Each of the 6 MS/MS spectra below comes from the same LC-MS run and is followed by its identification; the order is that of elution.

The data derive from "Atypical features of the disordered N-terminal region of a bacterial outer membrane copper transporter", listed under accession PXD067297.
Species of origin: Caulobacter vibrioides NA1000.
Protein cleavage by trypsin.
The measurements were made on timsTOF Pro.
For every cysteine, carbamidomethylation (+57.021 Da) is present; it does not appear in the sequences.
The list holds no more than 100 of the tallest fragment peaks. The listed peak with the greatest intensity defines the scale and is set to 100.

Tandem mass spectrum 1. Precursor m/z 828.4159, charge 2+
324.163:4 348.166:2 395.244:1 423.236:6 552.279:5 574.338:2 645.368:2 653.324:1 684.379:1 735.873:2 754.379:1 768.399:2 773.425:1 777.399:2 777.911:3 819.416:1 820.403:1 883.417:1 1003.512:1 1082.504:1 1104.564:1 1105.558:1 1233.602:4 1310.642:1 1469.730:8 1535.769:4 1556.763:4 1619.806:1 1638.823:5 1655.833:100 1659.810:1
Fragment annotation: 574.338 -> y5+ | 645.368 -> y6+ | 773.425 -> y7+ | 1003.512 -> y9+ | 1104.564 -> y10+ | 1233.602 -> y11+ | 1469.730 -> y13+ | 1556.763 -> y14+ | 324.163 -> b3+ | 423.236 -> b4+ | 552.279 -> b5+ | 653.324 -> b6+ | 754.379 -> b7+ | 883.417 -> b8+ | 1082.504 -> b10+ | 819.416 -> precursor-H2O++ | 1655.833 -> precursor+ | 1105.558 -> y10+ M+1
What it could be:
1) VSHVETTEQATNALR, 99%

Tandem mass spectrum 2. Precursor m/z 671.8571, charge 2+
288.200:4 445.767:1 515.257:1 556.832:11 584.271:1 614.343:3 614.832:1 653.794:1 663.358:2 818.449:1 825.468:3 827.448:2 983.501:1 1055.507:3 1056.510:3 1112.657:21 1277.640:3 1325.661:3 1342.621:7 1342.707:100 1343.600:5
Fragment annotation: 288.200 -> y2+ | 1112.657 -> y9+ | 556.832 -> y9++ | 614.343 -> y10++ | 515.257 -> b4+ | 1055.507 -> b9+ | 1342.707 -> precursor+ | 1056.510 -> b9+ M+1
What it could be:
1) DDKRPQLSDLR, 90%

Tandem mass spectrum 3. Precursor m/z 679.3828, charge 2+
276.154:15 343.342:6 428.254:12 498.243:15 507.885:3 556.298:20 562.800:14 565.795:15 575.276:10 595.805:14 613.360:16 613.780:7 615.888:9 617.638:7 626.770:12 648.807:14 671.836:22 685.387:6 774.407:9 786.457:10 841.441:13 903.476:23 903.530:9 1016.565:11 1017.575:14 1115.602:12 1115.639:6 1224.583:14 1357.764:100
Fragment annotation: 276.154 -> y2+ | 903.476 -> y8+ | 1016.565 -> y9+ | 1115.639 -> y10+ | 841.441 -> b8+ | 1357.764 -> precursor+ | 1017.575 -> y9+ M+1
What it could be:
1) IEVIEGEAKLEK, 90%

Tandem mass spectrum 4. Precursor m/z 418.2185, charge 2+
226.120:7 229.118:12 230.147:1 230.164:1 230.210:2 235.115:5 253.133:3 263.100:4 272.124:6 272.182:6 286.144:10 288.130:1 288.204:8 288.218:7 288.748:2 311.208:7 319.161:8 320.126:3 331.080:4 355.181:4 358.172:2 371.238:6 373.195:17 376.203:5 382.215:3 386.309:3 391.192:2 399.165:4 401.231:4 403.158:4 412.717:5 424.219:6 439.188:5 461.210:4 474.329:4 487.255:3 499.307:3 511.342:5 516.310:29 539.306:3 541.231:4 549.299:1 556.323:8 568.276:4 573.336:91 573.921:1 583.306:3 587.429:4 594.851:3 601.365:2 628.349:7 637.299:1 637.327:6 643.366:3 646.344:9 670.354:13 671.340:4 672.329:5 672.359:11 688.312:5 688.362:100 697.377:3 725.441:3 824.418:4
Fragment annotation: 288.204 -> y2+ | 516.310 -> y4+ | 573.336 -> y5+ | 688.362 -> y6+ | 263.100 -> b2+ | 320.126 -> b3+ | 670.354 -> y6-H2O+ | 671.340 -> y6-NH3+ | 229.118 -> VE internal | 272.124 -> DGV internal
What it could be:
1) FDGVEIR, 90%

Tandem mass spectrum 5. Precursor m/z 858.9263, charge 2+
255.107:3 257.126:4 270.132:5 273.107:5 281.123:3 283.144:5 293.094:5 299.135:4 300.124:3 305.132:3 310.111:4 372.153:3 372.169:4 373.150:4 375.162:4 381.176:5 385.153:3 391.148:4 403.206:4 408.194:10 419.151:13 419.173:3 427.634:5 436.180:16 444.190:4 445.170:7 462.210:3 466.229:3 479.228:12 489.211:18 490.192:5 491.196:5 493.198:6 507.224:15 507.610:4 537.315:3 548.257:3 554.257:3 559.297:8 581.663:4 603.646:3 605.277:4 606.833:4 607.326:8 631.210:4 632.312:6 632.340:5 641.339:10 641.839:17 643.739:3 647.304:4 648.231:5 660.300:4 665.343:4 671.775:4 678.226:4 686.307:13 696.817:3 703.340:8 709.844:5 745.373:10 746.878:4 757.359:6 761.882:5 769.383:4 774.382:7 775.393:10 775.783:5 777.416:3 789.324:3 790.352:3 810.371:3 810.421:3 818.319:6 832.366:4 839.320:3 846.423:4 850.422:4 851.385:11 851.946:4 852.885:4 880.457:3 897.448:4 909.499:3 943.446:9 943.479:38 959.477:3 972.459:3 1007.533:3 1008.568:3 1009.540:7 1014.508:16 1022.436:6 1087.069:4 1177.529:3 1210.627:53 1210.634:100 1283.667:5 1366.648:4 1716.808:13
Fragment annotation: 403.206 -> y3+ | 559.297 -> y5+ | 745.373 -> y6+ | 846.423 -> y7+ | 943.479 -> y8+ | 1014.508 -> y9+ | 1210.634 -> y11+ | 641.339 -> y12++ | 436.180 -> b4+ | 507.224 -> b5+ | 703.340 -> b7+ | 774.382 -> b8+ | 972.459 -> b10+ | 632.340 -> y12-H2O++ | 255.107 -> b3-H2O+ | 419.151 -> b4-NH3+ | 489.211 -> b5-H2O+ | 490.192 -> b5-NH3+ | 686.307 -> b7-NH3+ | 757.359 -> b8-NH3+ | 479.228 -> a5+ | 850.422 -> precursor-NH3++
What it could be:
1) ANSYAPVAPTWGVNNR, 98%

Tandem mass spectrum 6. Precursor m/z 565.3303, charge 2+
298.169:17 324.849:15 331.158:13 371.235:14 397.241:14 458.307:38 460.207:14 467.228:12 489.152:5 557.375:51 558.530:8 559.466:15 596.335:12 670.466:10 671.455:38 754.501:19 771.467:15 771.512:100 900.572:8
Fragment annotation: 458.307 -> y4+ | 557.375 -> y5+ | 670.466 -> y6+ | 771.512 -> y7+ | 460.207 -> b5+
What it could be:
1) ASAETLVALVR, 90%